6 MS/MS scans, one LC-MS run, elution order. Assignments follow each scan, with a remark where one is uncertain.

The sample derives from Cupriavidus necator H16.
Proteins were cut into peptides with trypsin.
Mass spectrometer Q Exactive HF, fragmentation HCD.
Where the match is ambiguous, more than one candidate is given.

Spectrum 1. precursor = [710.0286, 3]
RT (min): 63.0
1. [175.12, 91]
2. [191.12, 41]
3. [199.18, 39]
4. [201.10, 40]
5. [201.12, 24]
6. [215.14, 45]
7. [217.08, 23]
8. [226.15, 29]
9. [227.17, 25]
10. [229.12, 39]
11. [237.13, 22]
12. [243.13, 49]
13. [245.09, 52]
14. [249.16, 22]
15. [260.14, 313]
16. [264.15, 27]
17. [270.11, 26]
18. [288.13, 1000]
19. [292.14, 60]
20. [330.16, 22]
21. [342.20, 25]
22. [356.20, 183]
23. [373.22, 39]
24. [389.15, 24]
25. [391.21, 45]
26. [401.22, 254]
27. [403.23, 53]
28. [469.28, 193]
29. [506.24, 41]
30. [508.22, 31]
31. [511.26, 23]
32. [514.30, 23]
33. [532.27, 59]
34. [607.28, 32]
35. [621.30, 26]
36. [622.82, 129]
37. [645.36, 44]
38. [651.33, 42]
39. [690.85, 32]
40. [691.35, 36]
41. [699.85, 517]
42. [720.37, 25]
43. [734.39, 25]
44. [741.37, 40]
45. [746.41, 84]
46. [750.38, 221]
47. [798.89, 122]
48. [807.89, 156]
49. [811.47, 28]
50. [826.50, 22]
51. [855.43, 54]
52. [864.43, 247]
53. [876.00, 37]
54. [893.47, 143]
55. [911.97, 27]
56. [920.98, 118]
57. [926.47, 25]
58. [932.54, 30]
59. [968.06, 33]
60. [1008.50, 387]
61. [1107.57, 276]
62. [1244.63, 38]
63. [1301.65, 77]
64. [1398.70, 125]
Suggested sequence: [Delta:H(2)C(2)]-FNIIDTPGHVDFTIEVER, probability 0.80; alternatively another sequence or form, probability 0.20
Peak assignments: 175.12 y_1, 199.18 II-CO internal, 201.12 ID-CO internal, 215.14 TI internal, 217.08 DT internal, 227.17 II internal, 229.12 ID internal, 237.13 HV internal, 243.13 IE internal, 260.14 a_2, 288.13 b_2, 292.14 PGH internal, 330.16 IDT internal, 342.20 IID internal, 373.22 a_3, 391.21 PGHV internal, 401.22 b_3, 403.23 y_3, 506.24 PGHVD internal, 511.26 b_9²⁺, 514.30 b_4, 532.27 y_4, 622.82 y_10²⁺, 645.36 y_5, 651.33 y_11²⁺, 690.85 y_12-H2O²⁺, 691.35 y_12-H2O²⁺ M+1, 699.85 y_12²⁺, 741.37 y_13-H2O²⁺, 746.41 y_6, 750.38 y_13²⁺, 798.89 y_14-H2O²⁺, 807.89 y_14²⁺, 855.43 y_15-H2O²⁺, 864.43 y_15²⁺, 893.47 y_7, 911.97 y_16-H2O²⁺, 920.98 y_16²⁺, 1008.50 y_8, 1107.57 y_9, 1244.63 y_10, 1301.65 y_11, 1398.70 y_12

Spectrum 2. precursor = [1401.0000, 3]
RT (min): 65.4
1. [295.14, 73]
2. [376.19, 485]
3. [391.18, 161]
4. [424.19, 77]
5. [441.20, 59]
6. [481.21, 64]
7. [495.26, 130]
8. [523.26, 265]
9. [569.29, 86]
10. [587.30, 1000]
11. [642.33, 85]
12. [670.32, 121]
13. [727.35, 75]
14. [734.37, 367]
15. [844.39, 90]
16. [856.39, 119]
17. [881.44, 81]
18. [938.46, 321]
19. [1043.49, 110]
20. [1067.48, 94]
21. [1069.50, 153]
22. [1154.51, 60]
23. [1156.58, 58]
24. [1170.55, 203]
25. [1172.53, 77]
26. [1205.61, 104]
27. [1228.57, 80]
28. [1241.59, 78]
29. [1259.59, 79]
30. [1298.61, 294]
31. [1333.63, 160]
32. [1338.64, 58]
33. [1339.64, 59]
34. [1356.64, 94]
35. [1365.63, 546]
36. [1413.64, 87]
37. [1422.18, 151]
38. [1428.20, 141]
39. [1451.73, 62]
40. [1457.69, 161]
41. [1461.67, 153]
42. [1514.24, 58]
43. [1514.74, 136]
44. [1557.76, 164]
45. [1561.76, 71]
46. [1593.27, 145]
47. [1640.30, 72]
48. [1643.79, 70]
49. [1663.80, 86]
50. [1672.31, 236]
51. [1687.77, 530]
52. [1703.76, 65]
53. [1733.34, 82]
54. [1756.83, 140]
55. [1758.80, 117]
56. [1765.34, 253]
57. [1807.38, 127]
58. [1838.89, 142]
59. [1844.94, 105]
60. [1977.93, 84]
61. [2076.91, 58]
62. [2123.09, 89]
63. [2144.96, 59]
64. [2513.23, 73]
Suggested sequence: FVEFFGEGTASLALPDRATIGNM[Oxidation]APEYGATMGFFPVDEK with an M+2 precursor, probability 0.99
Peak assignments: 295.14 FF internal, 376.19 b_3, 391.18 y_3, 424.19 EFF internal, 441.20 PVDE internal, 481.21 EFFG internal, 495.26 a_4, 523.26 b_4, 569.29 y_5-H2O, 587.30 y_5, 642.33 a_5, 670.32 b_5, 727.35 b_6, 734.37 y_6, 844.39 y_15²⁺, 856.39 b_7, 881.44 y_7, 938.46 y_8, 1067.48 b_10-H2O, 1069.50 y_9, 1154.51 b_11-H2O, 1170.55 y_10, 1172.53 b_11, 1241.59 y_11, 1259.59 y_23²⁺, 1298.61 y_12, 1333.63 y_25-CH4SO²⁺, 1338.64 b_13-H2O, 1339.64 b_13-H2O M+1, 1356.64 b_13, 1365.63 y_25²⁺, 1422.18 y_26²⁺, 1451.73 b_14-H2O, 1457.69 y_27²⁺, 1461.67 y_13, 1514.24 y_28²⁺, 1514.74 y_28²⁺ M+1, 1557.76 y_29²⁺, 1593.27 y_30²⁺, 1640.30 y_32-CH4SO²⁺, 1643.79 y_31²⁺, 1663.80 b_16-H2O, 1672.31 y_32²⁺, 1687.77 y_15, 1733.34 y_34-CH4SO²⁺, 1756.83 y_34-NH3²⁺, 1758.80 y_16, 1765.34 y_34²⁺, 2076.91 y_19, 2123.09 b_20

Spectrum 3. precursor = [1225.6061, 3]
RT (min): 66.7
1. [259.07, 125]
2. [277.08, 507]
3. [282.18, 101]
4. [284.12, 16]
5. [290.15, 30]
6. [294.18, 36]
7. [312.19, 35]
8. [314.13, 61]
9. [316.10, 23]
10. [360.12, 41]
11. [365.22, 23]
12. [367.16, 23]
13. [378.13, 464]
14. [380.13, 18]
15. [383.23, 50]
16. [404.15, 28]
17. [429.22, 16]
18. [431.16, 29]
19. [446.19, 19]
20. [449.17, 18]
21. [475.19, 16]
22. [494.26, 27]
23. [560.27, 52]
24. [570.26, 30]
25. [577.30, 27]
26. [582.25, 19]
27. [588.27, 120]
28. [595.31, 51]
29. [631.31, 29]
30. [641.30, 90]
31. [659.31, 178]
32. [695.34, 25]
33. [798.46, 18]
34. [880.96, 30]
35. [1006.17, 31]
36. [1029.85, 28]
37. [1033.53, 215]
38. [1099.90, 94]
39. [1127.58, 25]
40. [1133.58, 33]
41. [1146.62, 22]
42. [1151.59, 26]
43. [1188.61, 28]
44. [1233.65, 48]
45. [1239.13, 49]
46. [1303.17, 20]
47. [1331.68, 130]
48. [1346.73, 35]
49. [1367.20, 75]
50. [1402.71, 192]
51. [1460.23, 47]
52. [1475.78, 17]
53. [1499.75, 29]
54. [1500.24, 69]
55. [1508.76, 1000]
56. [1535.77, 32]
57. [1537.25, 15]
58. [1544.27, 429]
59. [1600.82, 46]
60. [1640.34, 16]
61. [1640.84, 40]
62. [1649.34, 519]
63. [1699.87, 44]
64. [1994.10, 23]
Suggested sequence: M[Oxidation]ETPIAPDAAGQTGW[Dioxidation]NLLREELSLPAAVLYEDR, probability 0.80; alternatively another sequence or form, probability 0.20
Peak assignments: 259.07 b_2-H2O, 277.08 b_2, 282.18 PIA internal, 284.12 APD internal, 290.15 y_2, 294.18 TPI-H2O internal, 312.19 TPI internal, 314.13 b_3-CH4SO, 360.12 b_3-H2O, 378.13 b_3, 383.23 TPIA internal, 475.19 b_4, 494.26 PIAPD internal, 560.27 a_5, 570.26 b_5-H2O, 582.25 y_4, 588.27 b_5, 595.31 b_6-CH4SO, 631.31 a_6, 641.30 b_6-H2O, 659.31 b_6, 695.34 y_5, 880.96 y_15²⁺, 1033.53 y_9, 1099.90 y_30³⁺, 1133.58 y_31³⁺, 1146.62 y_10, 1151.59 y_19-NH3²⁺, 1188.61 y_20²⁺, 1233.65 y_11, 1239.13 y_21²⁺, 1303.17 y_22²⁺, 1331.68 y_23²⁺, 1346.73 y_12, 1367.20 y_24²⁺, 1402.71 y_25²⁺, 1460.23 y_26²⁺, 1475.78 y_13, 1499.75 y_27-H2O²⁺, 1500.24 y_27-NH3²⁺, 1508.76 y_27²⁺, 1535.77 y_28-NH3²⁺, 1544.27 y_28²⁺, 1600.82 y_29²⁺, 1640.34 y_30-H2O²⁺, 1640.84 y_30-NH3²⁺, 1649.34 y_30²⁺, 1699.87 y_31²⁺

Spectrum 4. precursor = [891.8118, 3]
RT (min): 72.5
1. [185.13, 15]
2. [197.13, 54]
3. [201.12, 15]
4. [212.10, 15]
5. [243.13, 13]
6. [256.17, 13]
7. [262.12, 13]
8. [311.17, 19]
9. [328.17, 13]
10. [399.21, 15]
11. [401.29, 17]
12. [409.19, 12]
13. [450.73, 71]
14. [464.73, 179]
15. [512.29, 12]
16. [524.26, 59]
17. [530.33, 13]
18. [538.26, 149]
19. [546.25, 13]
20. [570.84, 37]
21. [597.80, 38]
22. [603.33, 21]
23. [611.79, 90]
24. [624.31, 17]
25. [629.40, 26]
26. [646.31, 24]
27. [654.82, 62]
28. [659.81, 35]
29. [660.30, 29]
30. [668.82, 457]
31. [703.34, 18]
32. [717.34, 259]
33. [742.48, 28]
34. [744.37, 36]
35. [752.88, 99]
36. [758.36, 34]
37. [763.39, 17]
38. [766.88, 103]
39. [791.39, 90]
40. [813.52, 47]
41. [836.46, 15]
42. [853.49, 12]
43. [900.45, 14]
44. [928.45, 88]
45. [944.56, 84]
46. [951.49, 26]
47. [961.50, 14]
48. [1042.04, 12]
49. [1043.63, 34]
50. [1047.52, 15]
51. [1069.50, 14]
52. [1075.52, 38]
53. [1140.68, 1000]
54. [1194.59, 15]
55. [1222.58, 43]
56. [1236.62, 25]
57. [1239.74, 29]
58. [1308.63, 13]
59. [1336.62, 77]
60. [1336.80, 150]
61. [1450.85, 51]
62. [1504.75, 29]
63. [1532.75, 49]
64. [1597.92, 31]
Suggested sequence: ADRFIGMHFFNPVPVMALVELIR with an M+1 precursor, probability 0.99
Peak assignments: 185.13 AL internal, 197.13 PV internal, 212.10 NP internal, 243.13 EL internal, 262.12 FN internal, 311.17 NPV internal, 328.17 PVM internal, 399.21 PVMA internal, 401.29 y_3, 409.19 FFN internal, 464.73 b_8²⁺, 512.29 PVMAL internal, 530.33 y_4, 538.26 b_9²⁺, 546.25 HFFN internal, 570.84 y_10²⁺, 603.33 b_5, 611.79 b_10²⁺, 629.40 y_5, 659.81 b_11-H2O²⁺, 660.30 b_11-NH3²⁺, 668.82 b_11²⁺, 717.34 b_12²⁺, 742.48 y_6, 758.36 b_13-NH3²⁺, 763.39 a_7, 766.88 b_13²⁺, 791.39 b_7, 813.52 y_7, 900.45 a_8, 928.45 b_8, 944.56 y_8, 1043.63 y_9, 1047.52 a_9, 1075.52 b_9, 1140.68 y_10, 1194.59 a_10, 1222.58 b_10, 1239.74 y_11, 1308.63 a_11, 1336.62 b_11, 1336.80 y_12, 1450.85 y_13, 1504.75 a_13, 1532.75 b_13, 1597.92 y_14

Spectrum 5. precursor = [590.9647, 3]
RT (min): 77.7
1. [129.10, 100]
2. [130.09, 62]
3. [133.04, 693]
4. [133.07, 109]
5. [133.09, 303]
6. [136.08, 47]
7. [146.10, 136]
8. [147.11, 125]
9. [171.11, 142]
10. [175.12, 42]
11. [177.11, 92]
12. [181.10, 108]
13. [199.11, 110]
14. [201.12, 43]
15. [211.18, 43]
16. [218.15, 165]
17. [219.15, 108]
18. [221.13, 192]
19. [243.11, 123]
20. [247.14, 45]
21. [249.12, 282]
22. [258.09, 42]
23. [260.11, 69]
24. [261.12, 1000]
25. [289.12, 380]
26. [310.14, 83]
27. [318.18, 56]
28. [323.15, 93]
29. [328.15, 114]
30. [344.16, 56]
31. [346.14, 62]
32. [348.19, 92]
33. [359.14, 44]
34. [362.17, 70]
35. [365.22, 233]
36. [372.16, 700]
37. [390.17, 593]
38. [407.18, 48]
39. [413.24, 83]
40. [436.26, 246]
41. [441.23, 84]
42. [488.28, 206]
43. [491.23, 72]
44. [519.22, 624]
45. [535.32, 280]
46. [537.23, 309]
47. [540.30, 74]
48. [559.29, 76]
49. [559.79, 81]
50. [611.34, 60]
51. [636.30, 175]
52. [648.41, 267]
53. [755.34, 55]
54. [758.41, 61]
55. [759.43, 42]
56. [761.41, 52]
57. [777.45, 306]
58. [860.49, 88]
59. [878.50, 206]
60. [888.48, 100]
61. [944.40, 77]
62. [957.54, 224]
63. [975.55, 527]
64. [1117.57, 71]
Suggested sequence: [Delta:H(2)C(2)]-DFTFVC[Carbamidomethyl]PTEIVAFAK, probability 0.90
Peak assignments: 129.10 y_1-H2O, 130.09 y_1-NH3, 133.04 imm. C(cam), 147.11 y_1, 171.11 VA internal, 181.10 PT-H2O internal, 199.11 PT internal, 201.12 y_2-NH3, 218.15 y_2, 219.15 FV-CO internal, 221.13 FT-CO internal, 247.14 FV internal, 249.12 FT internal, 258.09 C[Carbamidomethyl]P internal, 260.11 VC[Carbamidomethyl] internal, 261.12 a_2, 289.12 b_2, 310.14 PTE-H2O internal, 318.18 VAF internal, 328.15 PTE internal, 348.19 y_3-NH3, 359.14 C[Carbamidomethyl]PT internal, 362.17 a_3, 365.22 y_3, 372.16 b_3-H2O, 390.17 b_3, 407.18 FVC[Carbamidomethyl] internal, 413.24 EIVA internal, 436.26 y_4, 441.23 PTEI internal, 488.28 y_9²⁺, 519.22 b_4-H2O, 535.32 y_5, 537.23 b_4, 540.30 PTEIV internal, 559.29 y_10-H2O²⁺, 559.79 y_10-H2O²⁺ M+1, 611.34 PTEIVA internal, 636.30 b_5, 648.41 y_6, 777.45 y_7, 860.49 y_8-H2O, 878.50 y_8, 957.54 y_9-H2O, 975.55 y_9, 1117.57 y_10-H2O

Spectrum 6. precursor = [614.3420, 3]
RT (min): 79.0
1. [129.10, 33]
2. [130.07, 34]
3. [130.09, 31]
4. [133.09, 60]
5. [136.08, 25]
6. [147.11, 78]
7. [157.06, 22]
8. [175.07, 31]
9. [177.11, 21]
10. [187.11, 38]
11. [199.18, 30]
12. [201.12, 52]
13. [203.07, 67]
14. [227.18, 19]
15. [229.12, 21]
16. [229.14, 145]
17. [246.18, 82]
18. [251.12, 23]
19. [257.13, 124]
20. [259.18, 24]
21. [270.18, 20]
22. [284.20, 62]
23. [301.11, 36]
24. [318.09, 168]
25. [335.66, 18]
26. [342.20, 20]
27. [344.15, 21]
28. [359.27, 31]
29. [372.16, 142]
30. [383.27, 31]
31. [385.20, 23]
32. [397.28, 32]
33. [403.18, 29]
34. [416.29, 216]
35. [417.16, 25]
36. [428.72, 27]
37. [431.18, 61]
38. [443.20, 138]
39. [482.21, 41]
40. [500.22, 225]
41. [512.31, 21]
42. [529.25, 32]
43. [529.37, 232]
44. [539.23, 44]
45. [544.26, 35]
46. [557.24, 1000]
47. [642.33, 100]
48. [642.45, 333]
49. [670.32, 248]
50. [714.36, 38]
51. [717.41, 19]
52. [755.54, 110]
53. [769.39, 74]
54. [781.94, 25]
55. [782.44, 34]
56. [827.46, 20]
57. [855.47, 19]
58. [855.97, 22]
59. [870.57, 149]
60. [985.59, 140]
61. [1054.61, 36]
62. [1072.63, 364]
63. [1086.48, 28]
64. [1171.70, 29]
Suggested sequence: [Delta:H(2)C(2)]-VMDAGGLVSDDIIIGLVK, probability 0.85; alternatively another sequence or form, probability 0.15
Peak assignments: 129.10 y_1-H2O, 130.09 y_1-NH3, 147.11 y_1, 175.07 SD-CO internal, 187.11 VS internal, 199.18 II-CO internal, 201.12 DI-CO internal, 203.07 SD internal, 227.18 II internal, 229.12 DI internal, 229.14 a_2, 246.18 y_2, 257.13 b_2, 270.18 GLV internal, 284.20 IIG internal, 301.11 DAGG internal, 318.09 SDD internal, 342.20 DII internal, 344.15 DDI internal, 359.27 y_3, 372.16 b_3, 383.27 IGLV internal, 397.28 IIIG internal, 416.29 y_4, 417.16 VSDD internal, 431.18 SDDI internal, 443.20 b_4, 482.21 b_5-H2O, 500.22 b_5, 529.25 a_6, 529.37 y_5, 539.23 b_6-H2O, 557.24 b_6, 642.33 a_7, 642.45 y_6, 670.32 b_7, 755.54 y_7, 769.39 b_8, 870.57 y_8, 985.59 y_9, 1054.61 y_10-H2O, 1072.63 y_10, 1086.48 b_11, 1171.70 y_11